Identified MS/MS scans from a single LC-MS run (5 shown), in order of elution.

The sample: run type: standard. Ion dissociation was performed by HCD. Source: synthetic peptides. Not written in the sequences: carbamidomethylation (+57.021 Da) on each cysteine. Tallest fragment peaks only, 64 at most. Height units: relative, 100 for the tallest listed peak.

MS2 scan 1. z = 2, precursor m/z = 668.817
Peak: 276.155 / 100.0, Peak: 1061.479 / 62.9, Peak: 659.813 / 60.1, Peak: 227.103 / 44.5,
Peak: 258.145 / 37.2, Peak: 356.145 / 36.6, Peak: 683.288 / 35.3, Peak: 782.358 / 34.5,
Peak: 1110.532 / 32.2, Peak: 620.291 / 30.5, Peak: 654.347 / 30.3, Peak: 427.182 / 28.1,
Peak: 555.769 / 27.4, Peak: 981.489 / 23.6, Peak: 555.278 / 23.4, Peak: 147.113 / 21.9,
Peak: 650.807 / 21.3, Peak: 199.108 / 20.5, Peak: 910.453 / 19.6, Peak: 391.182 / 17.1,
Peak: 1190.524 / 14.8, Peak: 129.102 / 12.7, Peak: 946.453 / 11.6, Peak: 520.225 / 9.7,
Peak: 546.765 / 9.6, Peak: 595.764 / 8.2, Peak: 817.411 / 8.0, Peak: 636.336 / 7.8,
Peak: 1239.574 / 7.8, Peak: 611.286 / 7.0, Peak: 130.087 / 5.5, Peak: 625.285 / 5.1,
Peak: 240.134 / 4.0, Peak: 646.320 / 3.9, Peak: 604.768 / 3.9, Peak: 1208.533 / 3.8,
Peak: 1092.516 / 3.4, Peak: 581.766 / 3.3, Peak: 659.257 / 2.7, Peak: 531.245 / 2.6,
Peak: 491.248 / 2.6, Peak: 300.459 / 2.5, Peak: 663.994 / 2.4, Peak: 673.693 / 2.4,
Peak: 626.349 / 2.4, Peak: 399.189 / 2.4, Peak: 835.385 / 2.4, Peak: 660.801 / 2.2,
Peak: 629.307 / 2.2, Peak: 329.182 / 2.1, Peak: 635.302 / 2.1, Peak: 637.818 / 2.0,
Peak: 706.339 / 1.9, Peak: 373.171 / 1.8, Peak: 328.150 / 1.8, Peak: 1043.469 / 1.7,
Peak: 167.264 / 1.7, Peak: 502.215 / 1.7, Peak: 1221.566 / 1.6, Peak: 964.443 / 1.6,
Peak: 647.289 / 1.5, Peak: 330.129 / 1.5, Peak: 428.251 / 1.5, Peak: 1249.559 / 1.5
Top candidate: PEEAKVYEDEK, confident, 99%
Monoisotopic mass: 1335.6194 Da; Order not shown by the fragments: none
Assigned peaks:
Peak: 276.155 / 100.0 (y2), Peak: 1061.479 / 62.9 (b9), Peak: 659.813 / 60.1 (p-H2O++), Peak: 227.103 / 44.5 (b2),
Peak: 258.145 / 37.2 (y2-H2O), Peak: 356.145 / 36.6 (b3), Peak: 683.288 / 35.3 (y5), Peak: 782.358 / 34.5 (y6),
Peak: 1110.532 / 32.2 (y9), Peak: 620.291 / 30.5 (y10++), Peak: 654.347 / 30.3 (b6), Peak: 427.182 / 28.1 (b4),
Peak: 555.769 / 27.4 (y9++), Peak: 981.489 / 23.6 (y8), Peak: 555.278 / 23.4 (b5), Peak: 147.113 / 21.9 (y1),
Peak: 650.807 / 21.3 (n/a), Peak: 199.108 / 20.5 (a2), Peak: 910.453 / 19.6 (y7), Peak: 391.182 / 17.1 (y3),
Peak: 1190.524 / 14.8 (b10), Peak: 129.102 / 12.7 (y1-H2O), Peak: 946.453 / 11.6 (b8), Peak: 520.225 / 9.7 (y4),
Peak: 546.765 / 9.6 (y9-H2O++), Peak: 595.764 / 8.2 (b10++), Peak: 817.411 / 8.0 (b7), Peak: 636.336 / 7.8 (b6-H2O),
Peak: 1239.574 / 7.8 (y10), Peak: 611.286 / 7.0 (y10-H2O++), Peak: 130.087 / 5.5 (y1-NH3), Peak: 625.285 / 5.1 (n/a),
Peak: 240.134 / 4.0 (n/a), Peak: 646.320 / 3.9 (n/a), Peak: 604.768 / 3.9 (n/a), Peak: 1208.533 / 3.8 (n/a),
Peak: 1092.516 / 3.4 (y9-H2O), Peak: 581.766 / 3.3 (n/a), Peak: 659.257 / 2.7 (n/a), Peak: 531.245 / 2.6 (b9++),
Peak: 491.248 / 2.6 (y8++), Peak: 300.459 / 2.5 (n/a), Peak: 663.994 / 2.4 (n/a), Peak: 673.693 / 2.4 (n/a),
Peak: 626.349 / 2.4 (a6), Peak: 399.189 / 2.4 (a4), Peak: 835.385 / 2.4 (n/a), Peak: 660.801 / 2.2 (n/a),
Peak: 629.307 / 2.2 (n/a), Peak: 329.182 / 2.1 (internal-EAK), Peak: 635.302 / 2.1 (n/a), Peak: 637.818 / 2.0 (n/a),
Peak: 706.339 / 1.9 (n/a), Peak: 373.171 / 1.8 (y3-H2O), Peak: 328.150 / 1.8 (a3), Peak: 1043.469 / 1.7 (b9-H2O),
Peak: 167.264 / 1.7 (n/a), Peak: 502.215 / 1.7 (y4-H2O), Peak: 1221.566 / 1.6 (y10-H2O), Peak: 964.443 / 1.6 (n/a),
Peak: 647.289 / 1.5 (n/a), Peak: 330.129 / 1.5 (internal-EEA), Peak: 428.251 / 1.5 (internal-EAKV), Peak: 1249.559 / 1.5 (n/a)

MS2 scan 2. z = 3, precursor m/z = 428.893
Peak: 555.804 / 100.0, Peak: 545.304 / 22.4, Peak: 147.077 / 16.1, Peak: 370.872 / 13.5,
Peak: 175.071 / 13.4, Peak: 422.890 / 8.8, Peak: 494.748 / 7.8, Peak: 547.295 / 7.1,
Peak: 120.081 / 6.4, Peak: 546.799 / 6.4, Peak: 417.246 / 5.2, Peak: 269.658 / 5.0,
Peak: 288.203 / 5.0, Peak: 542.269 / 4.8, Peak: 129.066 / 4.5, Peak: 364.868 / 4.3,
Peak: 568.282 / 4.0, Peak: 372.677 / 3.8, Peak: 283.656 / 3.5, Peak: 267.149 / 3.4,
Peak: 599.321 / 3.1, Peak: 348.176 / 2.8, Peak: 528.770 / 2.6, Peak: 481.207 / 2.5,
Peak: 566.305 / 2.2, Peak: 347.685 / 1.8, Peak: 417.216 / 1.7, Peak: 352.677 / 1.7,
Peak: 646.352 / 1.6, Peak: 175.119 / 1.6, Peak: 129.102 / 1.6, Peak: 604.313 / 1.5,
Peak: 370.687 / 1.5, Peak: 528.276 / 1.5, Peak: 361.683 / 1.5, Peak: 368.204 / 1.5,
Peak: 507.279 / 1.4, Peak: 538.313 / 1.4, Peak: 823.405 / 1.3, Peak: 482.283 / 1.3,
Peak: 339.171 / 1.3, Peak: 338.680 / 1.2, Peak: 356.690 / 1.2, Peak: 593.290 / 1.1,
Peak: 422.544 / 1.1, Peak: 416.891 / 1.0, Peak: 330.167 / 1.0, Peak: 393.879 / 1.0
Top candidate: SSPRNPTQELR, confident, 99%
Monoisotopic mass: 1283.6582 Da; Order not shown by the fragments: R4-N5
Assigned peaks:
Peak: 555.804 / 100.0 (y9++), Peak: 545.304 / 22.4 (y4), Peak: 147.077 / 16.1 (a2), Peak: 370.872 / 13.5 (y9+++),
Peak: 175.071 / 13.4 (b2), Peak: 422.890 / 8.8 (p-H2O+++), Peak: 494.748 / 7.8 (n/a), Peak: 547.295 / 7.1 (y9-NH3++),
Peak: 120.081 / 6.4 (n/a), Peak: 546.799 / 6.4 (y9-H2O++), Peak: 417.246 / 5.2 (y3), Peak: 269.658 / 5.0 (n/a),
Peak: 288.203 / 5.0 (y2), Peak: 542.269 / 4.8 (b5), Peak: 129.066 / 4.5 (n/a), Peak: 364.868 / 4.3 (n/a),
Peak: 568.282 / 4.0 (n/a), Peak: 372.677 / 3.8 (n/a), Peak: 283.656 / 3.5 (n/a), Peak: 267.149 / 3.4 (n/a),
Peak: 599.321 / 3.1 (y10++), Peak: 348.176 / 2.8 (n/a), Peak: 528.770 / 2.6 (n/a), Peak: 481.207 / 2.5 (n/a),
Peak: 566.305 / 2.2 (internal-PRNPT), Peak: 347.685 / 1.8 (n/a), Peak: 417.216 / 1.7 (n/a), Peak: 352.677 / 1.7 (n/a),
Peak: 646.352 / 1.6 (y5), Peak: 175.119 / 1.6 (y1), Peak: 129.102 / 1.6 (n/a), Peak: 604.313 / 1.5 (n/a),
Peak: 370.687 / 1.5 (b7++), Peak: 528.276 / 1.5 (y4-NH3), Peak: 361.683 / 1.5 (b7-H2O++), Peak: 368.204 / 1.5 (internal-PRN),
Peak: 507.279 / 1.4 (y8++), Peak: 538.313 / 1.4 (n/a), Peak: 823.405 / 1.3 (n/a), Peak: 482.283 / 1.3 (n/a),
Peak: 339.171 / 1.3 (n/a), Peak: 338.680 / 1.2 (n/a), Peak: 356.690 / 1.2 (n/a), Peak: 593.290 / 1.1 (n/a),
Peak: 422.544 / 1.1 (n/a), Peak: 416.891 / 1.0 (n/a), Peak: 330.167 / 1.0 (n/a), Peak: 393.879 / 1.0 (n/a)

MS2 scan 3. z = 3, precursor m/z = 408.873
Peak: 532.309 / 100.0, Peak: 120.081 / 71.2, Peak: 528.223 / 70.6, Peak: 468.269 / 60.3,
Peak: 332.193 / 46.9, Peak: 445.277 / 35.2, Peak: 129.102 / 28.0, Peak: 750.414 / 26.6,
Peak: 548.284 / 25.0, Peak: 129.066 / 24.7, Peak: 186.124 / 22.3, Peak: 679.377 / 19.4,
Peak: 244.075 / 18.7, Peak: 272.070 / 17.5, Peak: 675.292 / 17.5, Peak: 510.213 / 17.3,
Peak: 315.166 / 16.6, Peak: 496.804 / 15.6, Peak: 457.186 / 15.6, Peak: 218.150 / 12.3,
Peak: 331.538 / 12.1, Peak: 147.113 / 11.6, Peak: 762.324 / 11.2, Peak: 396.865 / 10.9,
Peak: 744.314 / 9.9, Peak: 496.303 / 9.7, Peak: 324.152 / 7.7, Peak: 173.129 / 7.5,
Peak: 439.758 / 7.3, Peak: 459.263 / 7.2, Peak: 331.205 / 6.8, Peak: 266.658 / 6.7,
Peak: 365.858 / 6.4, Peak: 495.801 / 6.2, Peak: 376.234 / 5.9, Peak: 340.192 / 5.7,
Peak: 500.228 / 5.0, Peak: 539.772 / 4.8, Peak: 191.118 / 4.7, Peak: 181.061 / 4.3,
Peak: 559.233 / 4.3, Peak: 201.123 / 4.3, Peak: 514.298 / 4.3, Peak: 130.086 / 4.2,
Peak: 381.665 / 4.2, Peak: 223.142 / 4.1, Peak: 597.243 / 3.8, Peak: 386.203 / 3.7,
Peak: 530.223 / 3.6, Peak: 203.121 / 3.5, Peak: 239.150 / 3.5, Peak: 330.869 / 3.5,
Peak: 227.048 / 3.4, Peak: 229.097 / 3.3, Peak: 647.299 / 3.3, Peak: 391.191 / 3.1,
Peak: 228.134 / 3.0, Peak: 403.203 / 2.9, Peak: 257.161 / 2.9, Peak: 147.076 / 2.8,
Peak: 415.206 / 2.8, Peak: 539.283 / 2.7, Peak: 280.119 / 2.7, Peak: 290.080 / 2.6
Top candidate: ECGKAFSINAK, confident, 99%
Monoisotopic mass: 1223.5969 Da; Order not shown by the fragments: none
Assigned peaks:
Peak: 532.309 / 100.0 (y5), Peak: 120.081 / 71.2 (F immonium), Peak: 528.223 / 70.6 (b5-H2O), Peak: 468.269 / 60.3 (y9++),
Peak: 332.193 / 46.9 (y3), Peak: 445.277 / 35.2 (y4), Peak: 129.102 / 28.0 (y1-H2O), Peak: 750.414 / 26.6 (y7),
Peak: 548.284 / 25.0 (y10++), Peak: 129.066 / 24.7 (n/a), Peak: 186.124 / 22.3 (internal-GK), Peak: 679.377 / 19.4 (y6),
Peak: 244.075 / 18.7 (n/a), Peak: 272.070 / 17.5 (b2-H2O), Peak: 675.292 / 17.5 (b6-H2O), Peak: 510.213 / 17.3 (n/a),
Peak: 315.166 / 16.6 (y3-NH3), Peak: 496.804 / 15.6 (n/a), Peak: 457.186 / 15.6 (b4-H2O), Peak: 218.150 / 12.3 (y2),
Peak: 331.538 / 12.1 (n/a), Peak: 147.113 / 11.6 (y1), Peak: 762.324 / 11.2 (b7-H2O), Peak: 396.865 / 10.9 (n/a),
Peak: 744.314 / 9.9 (n/a), Peak: 496.303 / 9.7 (n/a), Peak: 324.152 / 7.7 (n/a), Peak: 173.129 / 7.5 (n/a),
Peak: 439.758 / 7.3 (y8++), Peak: 459.263 / 7.2 (y9-H2O++), Peak: 331.205 / 6.8 (n/a), Peak: 266.658 / 6.7 (y5++),
Peak: 365.858 / 6.4 (y10+++), Peak: 495.801 / 6.2 (n/a), Peak: 376.234 / 5.9 (n/a), Peak: 340.192 / 5.7 (y6++),
Peak: 500.228 / 5.0 (n/a), Peak: 539.772 / 4.8 (y10-NH3++), Peak: 191.118 / 4.7 (n/a), Peak: 181.061 / 4.3 (n/a),
Peak: 559.233 / 4.3 (n/a), Peak: 201.123 / 4.3 (y2-NH3), Peak: 514.298 / 4.3 (y5-H2O), Peak: 130.086 / 4.2 (y1-NH3),
Peak: 381.665 / 4.2 (b7-H2O++), Peak: 223.142 / 4.1 (y4++), Peak: 597.243 / 3.8 (n/a), Peak: 386.203 / 3.7 (internal-SINA),
Peak: 530.223 / 3.6 (n/a), Peak: 203.121 / 3.5 (n/a), Peak: 239.150 / 3.5 (n/a), Peak: 330.869 / 3.5 (n/a),
Peak: 227.048 / 3.4 (n/a), Peak: 229.097 / 3.3 (b4-H2O++), Peak: 647.299 / 3.3 (n/a), Peak: 391.191 / 3.1 (n/a),
Peak: 228.134 / 3.0 (internal-IN), Peak: 403.203 / 2.9 (n/a), Peak: 257.161 / 2.9 (internal-GKA), Peak: 147.076 / 2.8 (n/a),
Peak: 415.206 / 2.8 (n/a), Peak: 539.283 / 2.7 (y10-H2O++), Peak: 280.119 / 2.7 (n/a), Peak: 290.080 / 2.6 (b2)

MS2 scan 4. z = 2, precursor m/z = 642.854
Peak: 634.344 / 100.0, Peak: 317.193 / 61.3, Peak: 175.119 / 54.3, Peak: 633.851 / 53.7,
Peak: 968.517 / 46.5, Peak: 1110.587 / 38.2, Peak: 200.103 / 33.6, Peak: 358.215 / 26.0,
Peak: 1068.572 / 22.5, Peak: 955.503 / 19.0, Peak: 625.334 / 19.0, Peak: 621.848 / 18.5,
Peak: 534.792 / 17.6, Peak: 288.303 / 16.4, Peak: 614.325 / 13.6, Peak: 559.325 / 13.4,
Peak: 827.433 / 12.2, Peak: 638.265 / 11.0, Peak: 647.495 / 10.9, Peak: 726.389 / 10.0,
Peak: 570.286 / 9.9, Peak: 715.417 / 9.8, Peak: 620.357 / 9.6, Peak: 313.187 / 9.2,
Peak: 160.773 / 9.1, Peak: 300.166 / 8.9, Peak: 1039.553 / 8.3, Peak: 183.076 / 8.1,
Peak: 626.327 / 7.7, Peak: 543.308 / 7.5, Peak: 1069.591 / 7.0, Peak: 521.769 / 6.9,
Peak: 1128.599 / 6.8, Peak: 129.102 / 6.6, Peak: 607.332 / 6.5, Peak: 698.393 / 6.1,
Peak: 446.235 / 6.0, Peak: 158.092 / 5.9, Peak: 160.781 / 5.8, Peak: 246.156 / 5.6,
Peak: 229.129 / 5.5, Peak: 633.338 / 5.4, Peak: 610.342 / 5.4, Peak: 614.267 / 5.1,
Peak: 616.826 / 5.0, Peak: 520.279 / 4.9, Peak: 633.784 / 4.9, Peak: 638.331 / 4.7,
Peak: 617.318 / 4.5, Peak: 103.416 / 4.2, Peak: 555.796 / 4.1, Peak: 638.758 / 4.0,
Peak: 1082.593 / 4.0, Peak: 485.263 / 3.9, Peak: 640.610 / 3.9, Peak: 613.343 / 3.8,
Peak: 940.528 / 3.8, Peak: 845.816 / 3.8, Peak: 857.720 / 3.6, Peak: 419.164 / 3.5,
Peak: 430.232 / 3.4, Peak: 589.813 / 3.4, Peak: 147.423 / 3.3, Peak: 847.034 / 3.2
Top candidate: AQLQERLEAAR, confident, 99%
Monoisotopic mass: 1283.6946 Da; Order not shown by the fragments: Q4-E5
Assigned peaks:
Peak: 634.344 / 100.0 (p-NH3++), Peak: 317.193 / 61.3 (y3), Peak: 175.119 / 54.3 (y1), Peak: 633.851 / 53.7 (p-H2O++),
Peak: 968.517 / 46.5 (b8), Peak: 1110.587 / 38.2 (b10), Peak: 200.103 / 33.6 (b2), Peak: 358.215 / 26.0 (y6++),
Peak: 1068.572 / 22.5 (y9-NH3), Peak: 955.503 / 19.0 (y8-NH3), Peak: 625.334 / 19.0 (n/a), Peak: 621.848 / 18.5 (n/a),
Peak: 534.792 / 17.6 (y9-NH3++), Peak: 288.303 / 16.4 (n/a), Peak: 614.325 / 13.6 (n/a), Peak: 559.325 / 13.4 (y5),
Peak: 827.433 / 12.2 (y7-NH3), Peak: 638.265 / 11.0 (n/a), Peak: 647.495 / 10.9 (n/a), Peak: 726.389 / 10.0 (b6),
Peak: 570.286 / 9.9 (b5), Peak: 715.417 / 9.8 (y6), Peak: 620.357 / 9.6 (n/a), Peak: 313.187 / 9.2 (b3),
Peak: 160.773 / 9.1 (n/a), Peak: 300.166 / 8.9 (y3-NH3), Peak: 1039.553 / 8.3 (b9), Peak: 183.076 / 8.1 (b2-NH3),
Peak: 626.327 / 7.7 (n/a), Peak: 543.308 / 7.5 (y9++), Peak: 1069.591 / 7.0 (n/a), Peak: 521.769 / 6.9 (n/a),
Peak: 1128.599 / 6.8 (n/a), Peak: 129.102 / 6.6 (n/a), Peak: 607.332 / 6.5 (y10++), Peak: 698.393 / 6.1 (y6-NH3),
Peak: 446.235 / 6.0 (y4), Peak: 158.092 / 5.9 (y1-NH3), Peak: 160.781 / 5.8 (n/a), Peak: 246.156 / 5.6 (y2),
Peak: 229.129 / 5.5 (y2-NH3), Peak: 633.338 / 5.4 (n/a), Peak: 610.342 / 5.4 (n/a), Peak: 614.267 / 5.1 (n/a),
Peak: 616.826 / 5.0 (n/a), Peak: 520.279 / 4.9 (b9++), Peak: 633.784 / 4.9 (n/a), Peak: 638.331 / 4.7 (n/a),
Peak: 617.318 / 4.5 (n/a), Peak: 103.416 / 4.2 (n/a), Peak: 555.796 / 4.1 (b10++), Peak: 638.758 / 4.0 (n/a),
Peak: 1082.593 / 4.0 (a10), Peak: 485.263 / 3.9 (n/a), Peak: 640.610 / 3.9 (n/a), Peak: 613.343 / 3.8 (n/a),
Peak: 940.528 / 3.8 (n/a), Peak: 845.816 / 3.8 (n/a), Peak: 857.720 / 3.6 (n/a), Peak: 419.164 / 3.5 (n/a),
Peak: 430.232 / 3.4 (n/a), Peak: 589.813 / 3.4 (n/a), Peak: 147.423 / 3.3 (n/a), Peak: 847.034 / 3.2 (n/a)

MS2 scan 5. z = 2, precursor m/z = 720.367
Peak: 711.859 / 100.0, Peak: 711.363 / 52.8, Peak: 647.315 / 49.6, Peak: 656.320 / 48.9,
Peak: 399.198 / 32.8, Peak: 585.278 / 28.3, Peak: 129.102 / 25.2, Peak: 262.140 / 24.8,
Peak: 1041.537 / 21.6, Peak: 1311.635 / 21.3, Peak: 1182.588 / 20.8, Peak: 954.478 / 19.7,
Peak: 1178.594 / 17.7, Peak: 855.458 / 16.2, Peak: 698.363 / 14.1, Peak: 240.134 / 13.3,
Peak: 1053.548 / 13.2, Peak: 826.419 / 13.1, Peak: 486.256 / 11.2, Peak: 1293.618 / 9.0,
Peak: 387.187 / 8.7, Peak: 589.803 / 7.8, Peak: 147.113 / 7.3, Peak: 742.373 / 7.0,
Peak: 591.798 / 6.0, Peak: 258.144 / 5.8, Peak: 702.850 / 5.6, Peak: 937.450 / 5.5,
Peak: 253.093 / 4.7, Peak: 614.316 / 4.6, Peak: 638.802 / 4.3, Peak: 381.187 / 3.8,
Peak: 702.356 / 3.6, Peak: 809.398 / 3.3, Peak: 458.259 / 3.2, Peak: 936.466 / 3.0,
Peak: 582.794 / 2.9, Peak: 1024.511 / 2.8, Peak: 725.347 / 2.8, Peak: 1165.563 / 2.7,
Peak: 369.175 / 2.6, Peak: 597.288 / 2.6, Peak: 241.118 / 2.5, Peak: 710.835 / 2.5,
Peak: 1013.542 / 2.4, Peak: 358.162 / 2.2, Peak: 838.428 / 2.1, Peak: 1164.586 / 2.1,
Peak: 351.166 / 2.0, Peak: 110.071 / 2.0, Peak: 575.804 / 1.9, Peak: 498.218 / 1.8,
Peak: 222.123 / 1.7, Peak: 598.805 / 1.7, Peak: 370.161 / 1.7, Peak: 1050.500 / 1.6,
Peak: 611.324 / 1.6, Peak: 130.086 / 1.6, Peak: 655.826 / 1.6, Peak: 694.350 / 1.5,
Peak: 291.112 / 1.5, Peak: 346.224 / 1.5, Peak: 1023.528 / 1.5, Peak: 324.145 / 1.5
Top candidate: KEEVQQLWHDK, confident, 99%
Monoisotopic mass: 1438.7205 Da; Order not shown by the fragments: none
Assigned peaks:
Peak: 711.859 / 100.0 (p-NH3++), Peak: 711.363 / 52.8 (p-H2O++), Peak: 647.315 / 49.6 (b10++), Peak: 656.320 / 48.9 (y10++),
Peak: 399.198 / 32.8 (y3), Peak: 585.278 / 28.3 (y4), Peak: 129.102 / 25.2 (y1-H2O), Peak: 262.140 / 24.8 (y2),
Peak: 1041.537 / 21.6 (b8), Peak: 1311.635 / 21.3 (y10), Peak: 1182.588 / 20.8 (y9), Peak: 954.478 / 19.7 (y7),
Peak: 1178.594 / 17.7 (b9), Peak: 855.458 / 16.2 (b7), Peak: 698.363 / 14.1 (y5), Peak: 240.134 / 13.3 (b2-H2O),
Peak: 1053.548 / 13.2 (y8), Peak: 826.419 / 13.1 (y6), Peak: 486.256 / 11.2 (b4), Peak: 1293.618 / 9.0 (b10),
Peak: 387.187 / 8.7 (b3), Peak: 589.803 / 7.8 (b9++), Peak: 147.113 / 7.3 (y1), Peak: 742.373 / 7.0 (b6),
Peak: 591.798 / 6.0 (y9++), Peak: 258.144 / 5.8 (b2), Peak: 702.850 / 5.6 (n/a), Peak: 937.450 / 5.5 (y7-NH3),
Peak: 253.093 / 4.7 (internal-HD), Peak: 614.316 / 4.6 (b5), Peak: 638.802 / 4.3 (b10-NH3++), Peak: 381.187 / 3.8 (y3-H2O),
Peak: 702.356 / 3.6 (n/a), Peak: 809.398 / 3.3 (y6-NH3), Peak: 458.259 / 3.2 (a4), Peak: 936.466 / 3.0 (y7-H2O),
Peak: 582.794 / 2.9 (y9-H2O++), Peak: 1024.511 / 2.8 (b8-NH3), Peak: 725.347 / 2.8 (b6-NH3), Peak: 1165.563 / 2.7 (y9-NH3),
Peak: 369.175 / 2.6 (b3-H2O), Peak: 597.288 / 2.6 (b5-NH3), Peak: 241.118 / 2.5 (b2-NH3), Peak: 710.835 / 2.5 (n/a),
Peak: 1013.542 / 2.4 (a8), Peak: 358.162 / 2.2 (internal-EEV), Peak: 838.428 / 2.1 (b7-NH3), Peak: 1164.586 / 2.1 (y9-H2O),
Peak: 351.166 / 2.0 (n/a), Peak: 110.071 / 2.0 (H immonium), Peak: 575.804 / 1.9 (n/a), Peak: 498.218 / 1.8 (n/a),
Peak: 222.123 / 1.7 (n/a), Peak: 598.805 / 1.7 (n/a), Peak: 370.161 / 1.7 (b3-NH3), Peak: 1050.500 / 1.6 (n/a),
Peak: 611.324 / 1.6 (n/a), Peak: 130.086 / 1.6 (y1-NH3), Peak: 655.826 / 1.6 (n/a), Peak: 694.350 / 1.5 (n/a),
Peak: 291.112 / 1.5 (n/a), Peak: 346.224 / 1.5 (n/a), Peak: 1023.528 / 1.5 (b8-H2O), Peak: 324.145 / 1.5 (internal-WH)